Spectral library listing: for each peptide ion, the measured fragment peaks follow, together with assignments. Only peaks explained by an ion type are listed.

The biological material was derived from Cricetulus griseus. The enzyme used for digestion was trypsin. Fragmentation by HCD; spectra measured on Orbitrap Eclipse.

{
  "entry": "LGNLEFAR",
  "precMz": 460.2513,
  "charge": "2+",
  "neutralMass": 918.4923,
  "ions": {"102.055": [8, "Imm-E"],"120.080": [62, "Imm-F"],"143.117": [15, "a2"],"171.112": [32, "b2"],"172.072": [7, "int(GN)"],"175.118": [27, "y1"],"200.139": [16, "int(NL-CO)"],"228.134": [5, "int(NL)"],"246.156": [9, "y2"],"285.155": [35, "b3"],"393.224": [35, "y3"],"504.258": [8, "y4-H2O"],"522.265": [65, "y4"],"635.348": [34, "y5"],"732.368": [10, "y6-NH3"],"749.389": [40, "y6"],"789.382": [29, "y7-NH3"],"806.414": [100, "y7"]}
}
Confidence: secure, 99%

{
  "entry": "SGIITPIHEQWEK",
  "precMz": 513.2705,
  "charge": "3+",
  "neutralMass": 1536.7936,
  "ions": {"171.112": [6, "int(GI)"],"183.148": [18, "int(PI-CO)"],"187.144": [21, "int(IT-CO)"],"199.180": [17, "int(II-CO)"],"211.144": [10, "int(PI)"],"215.139": [17, "int(IT)"],"227.175": [12, "int(II)"],"258.144": [31, "b3"],"284.196": [5, "int(GII)"],"428.702": [19, "y6(2+)"],"485.243": [11, "y7(2+)"],"533.768": [100, "y8(2+)"],"575.290": [7, "y9-H2O(2+)"],"584.291": [60, "y9(2+)"],"590.292": [11, "y4"],"631.829": [13, "b11(2+)"],"640.832": [16, "y10(2+)"],"719.334": [15, "y5"],"856.393": [38, "y6"],"969.478": [10, "y7"],"1066.523": [43, "y8"]}
}
Confidence: secure, 99%